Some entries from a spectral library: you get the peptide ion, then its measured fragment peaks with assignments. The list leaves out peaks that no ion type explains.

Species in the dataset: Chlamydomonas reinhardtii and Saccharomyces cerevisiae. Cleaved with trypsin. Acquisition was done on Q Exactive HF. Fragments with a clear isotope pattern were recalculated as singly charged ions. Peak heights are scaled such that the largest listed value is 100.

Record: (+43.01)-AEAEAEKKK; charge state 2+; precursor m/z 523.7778
84.045	10	imm E-H2O
84.081	46	imm K-NH3
87.056	20	a1
102.056	20	imm E
115.051	38	b1
129.102	100	y1-H2O
130.087	16	y1-NH3
147.113	42	y1
216.099	15	a2
244.093	46	b2
257.197	16	y2-H2O
275.207	11	y2
315.128	8	b3
401.169	8	EAEA internal
402.237	8	y7++
585.375	7	y5-H2O
603.379	18	y5
732.423	22	y6
803.453	28	y7
Chance of being right: 85%